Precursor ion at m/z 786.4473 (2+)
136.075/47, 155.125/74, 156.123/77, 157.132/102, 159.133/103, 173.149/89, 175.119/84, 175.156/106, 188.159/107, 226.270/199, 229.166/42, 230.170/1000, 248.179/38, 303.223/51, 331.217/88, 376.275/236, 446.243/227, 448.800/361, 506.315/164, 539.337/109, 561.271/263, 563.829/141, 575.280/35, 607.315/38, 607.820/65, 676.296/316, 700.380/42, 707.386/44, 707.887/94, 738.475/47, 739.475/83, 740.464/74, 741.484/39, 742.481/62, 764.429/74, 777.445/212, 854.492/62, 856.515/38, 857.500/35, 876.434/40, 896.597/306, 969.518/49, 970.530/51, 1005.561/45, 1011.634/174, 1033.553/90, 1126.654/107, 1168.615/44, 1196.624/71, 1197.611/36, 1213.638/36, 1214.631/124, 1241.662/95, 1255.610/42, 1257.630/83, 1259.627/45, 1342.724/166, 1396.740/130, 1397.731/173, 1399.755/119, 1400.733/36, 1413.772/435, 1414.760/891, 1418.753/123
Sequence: (tmt)-TDDDK(tmt)YK(tmt)
Match confidence: 0.99
Alternatives: -
Mods: a TMT 6/10/11-plex tag on the N-terminus, a TMT 6/10/11-plex tag on K5 and a TMT 6/10/11-plex tag on K7 | Chemical formula: C61[13C]12H117N12[15N]3O22 | Theoretical neutral mass: 1570.8811 Da | Intensity explained: 44% | Bond coverage: 6 of 6 | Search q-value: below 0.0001 | Source protein: Neurolysin, mitochondrial (NLN, Q9BYT8) | Position in protein: 234-240 | Species: Homo sapiens | Precursor neutral mass: 1570.880 Da | Residues the ladder does not order: none
Peak annotations: {"136.075": "imm Y", "230.170": "cleaved tag", "303.223": "a(1)+", "331.217": "b(1)+", "376.275": "y(1)+", "446.243": "b(2)+", "506.315": "y(4)++", "539.337": "y(2)+", "561.271": "b(3)+", "563.829": "y(5)++", "676.296": "b(4)+", "777.445": "precursor-H2O++", "896.597": "y(3)+", "1005.561": "a(5)+", "1011.634": "y(4)+", "1033.553": "b(5)+", "1126.654": "y(5)+", "1196.624": "b(6)+", "1241.662": "y(6)+"}

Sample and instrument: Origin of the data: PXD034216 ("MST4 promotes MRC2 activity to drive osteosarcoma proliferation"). The sample was sourced from Homo sapiens. Experimental condition: strain: SaOS-2; material: osteosarcoma cells; tmt mix: MST4 overexpression and empty vector control, three replicates each. The digest was prepared with trypsin. Acquired on Orbitrap Fusion with HCD.